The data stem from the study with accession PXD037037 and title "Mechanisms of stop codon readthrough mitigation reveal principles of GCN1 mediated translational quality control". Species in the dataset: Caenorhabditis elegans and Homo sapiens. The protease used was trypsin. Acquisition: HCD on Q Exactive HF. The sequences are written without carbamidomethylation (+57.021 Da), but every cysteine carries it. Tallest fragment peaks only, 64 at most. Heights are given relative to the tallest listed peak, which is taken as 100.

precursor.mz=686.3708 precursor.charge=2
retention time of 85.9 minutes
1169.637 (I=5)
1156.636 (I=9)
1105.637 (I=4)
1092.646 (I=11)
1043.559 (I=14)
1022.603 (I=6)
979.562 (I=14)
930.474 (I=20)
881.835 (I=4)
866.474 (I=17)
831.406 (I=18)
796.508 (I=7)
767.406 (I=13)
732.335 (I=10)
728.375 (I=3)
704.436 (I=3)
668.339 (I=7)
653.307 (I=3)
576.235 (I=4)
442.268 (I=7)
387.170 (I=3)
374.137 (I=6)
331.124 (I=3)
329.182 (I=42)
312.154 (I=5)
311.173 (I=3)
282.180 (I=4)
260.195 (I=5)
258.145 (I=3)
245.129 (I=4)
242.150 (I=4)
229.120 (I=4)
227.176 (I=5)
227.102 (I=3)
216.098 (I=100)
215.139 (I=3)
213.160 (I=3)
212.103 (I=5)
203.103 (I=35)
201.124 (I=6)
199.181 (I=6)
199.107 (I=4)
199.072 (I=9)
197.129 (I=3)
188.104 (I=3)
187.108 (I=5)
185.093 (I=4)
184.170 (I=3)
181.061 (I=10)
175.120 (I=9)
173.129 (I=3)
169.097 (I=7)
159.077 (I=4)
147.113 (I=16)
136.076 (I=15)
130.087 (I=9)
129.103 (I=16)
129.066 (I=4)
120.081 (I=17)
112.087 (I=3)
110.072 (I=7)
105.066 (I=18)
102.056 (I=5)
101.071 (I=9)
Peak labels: {"Imm-Q": 101.071, "Imm-E": 102.056, "Imm-R-NH3": 112.087, "y2-H2O": 185.093, "a2": 188.104, "b2-NH3": 199.072, "int PE-CO": 199.107, "int LL-CO": 199.181, "y2": 203.103, "int LV": 213.160, "b2": 216.098, "int PE": 227.102, "int LL": 227.176, "int QL": 242.150, "b3-H2O": 311.173, "b3-NH3": 312.154, "b3": 329.182, "int PEM[Oxidation]": 374.137, "b4": 442.268, "y5": 576.235, "y6-CH4SO": 668.339, "y6": 732.335, "y7-CH4SO": 767.406, "b7": 796.508, "y7": 831.406, "y8-CH4SO": 866.474, "y8": 930.474, "y9-CH4SO": 979.562, "b9": 1022.603, "y9": 1043.559, "y10-CH4SO": 1092.646, "b10-CH4SO": 1105.637, "y10": 1156.636, "b10": 1169.637}
Call: SQLLVVRPEM[Oxidation]PS (0.99)
Specificity: one end was not made by the enzyme
Order not shown by the fragments: S1-Q2, P8-E9, P11-S12